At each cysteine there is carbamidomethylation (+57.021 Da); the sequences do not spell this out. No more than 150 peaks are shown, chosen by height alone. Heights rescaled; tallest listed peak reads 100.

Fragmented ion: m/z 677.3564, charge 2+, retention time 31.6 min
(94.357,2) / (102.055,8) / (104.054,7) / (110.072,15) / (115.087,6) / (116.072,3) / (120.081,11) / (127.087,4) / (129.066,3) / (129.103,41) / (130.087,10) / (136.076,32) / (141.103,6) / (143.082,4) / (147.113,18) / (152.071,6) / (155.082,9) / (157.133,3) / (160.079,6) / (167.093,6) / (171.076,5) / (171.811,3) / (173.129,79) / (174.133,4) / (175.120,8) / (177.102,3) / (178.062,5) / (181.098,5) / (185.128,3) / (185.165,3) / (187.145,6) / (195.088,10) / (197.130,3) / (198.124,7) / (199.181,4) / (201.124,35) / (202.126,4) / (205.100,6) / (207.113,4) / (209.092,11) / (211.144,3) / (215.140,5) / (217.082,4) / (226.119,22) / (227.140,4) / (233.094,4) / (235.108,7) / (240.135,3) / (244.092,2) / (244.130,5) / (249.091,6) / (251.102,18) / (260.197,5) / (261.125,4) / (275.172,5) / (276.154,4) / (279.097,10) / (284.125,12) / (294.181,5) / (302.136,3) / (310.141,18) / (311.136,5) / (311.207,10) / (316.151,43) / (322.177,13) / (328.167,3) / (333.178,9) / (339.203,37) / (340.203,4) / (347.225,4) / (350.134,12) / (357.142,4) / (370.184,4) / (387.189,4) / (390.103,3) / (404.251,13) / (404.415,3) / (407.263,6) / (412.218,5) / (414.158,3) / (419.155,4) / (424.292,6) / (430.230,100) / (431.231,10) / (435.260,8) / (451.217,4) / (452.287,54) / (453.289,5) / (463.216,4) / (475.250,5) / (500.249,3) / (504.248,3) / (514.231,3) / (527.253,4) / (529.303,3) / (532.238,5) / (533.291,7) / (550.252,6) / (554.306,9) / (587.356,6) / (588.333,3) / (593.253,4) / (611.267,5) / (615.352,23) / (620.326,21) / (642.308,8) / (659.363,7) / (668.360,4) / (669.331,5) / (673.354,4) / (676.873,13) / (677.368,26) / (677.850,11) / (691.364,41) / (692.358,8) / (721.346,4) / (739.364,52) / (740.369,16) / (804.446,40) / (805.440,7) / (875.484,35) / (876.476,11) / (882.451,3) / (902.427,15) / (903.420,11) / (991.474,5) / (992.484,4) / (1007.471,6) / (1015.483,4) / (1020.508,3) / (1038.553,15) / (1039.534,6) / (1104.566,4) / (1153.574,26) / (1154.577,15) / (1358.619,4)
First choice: SLDYAIASEGSLK (prob. 90%)
PTMs: none; Chemical formula: C59H96N14O22; Monoisotopic mass: 1352.6824 Da; Error: +11.7 ppm; Matched intensity: 37%; Cleavages seen: 11 of 12; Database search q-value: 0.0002; Organism: Anaerostipes caccae; Measured neutral mass: 1352.698 Da; Order not fixed by the main ion series: S1-L2
Ion assignments:
imm(E): 102.055
y1-H2O: 129.103
y1-NH3: 130.087
imm(Y): 136.076
y1: 147.113
a2: 173.129
a2+i: 174.133
b2: 201.124
b2+i: 202.126
y2: 260.197
b3: 316.151
y3: 347.225
internal-DYA: 350.134
internal-EGSL: 387.189
y4: 404.251
internal-LDYA: 463.216
b5-H2O: 532.238
y5: 533.291
b5: 550.252
y6: 620.326
y7-H2O: 673.354
y7: 691.364
y8: 804.446
y9: 875.484
b10: 1007.471
y10: 1038.553
y11: 1153.574
y11+i: 1154.577

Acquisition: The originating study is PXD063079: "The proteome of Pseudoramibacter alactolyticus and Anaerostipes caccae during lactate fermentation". Species listed for the study: Anaerostipes caccae and Pseudoramibacter alactolyticus. Protein cleavage by trypsin. For these measurements the instrument was Q Exactive and fragmentation was done by HCD.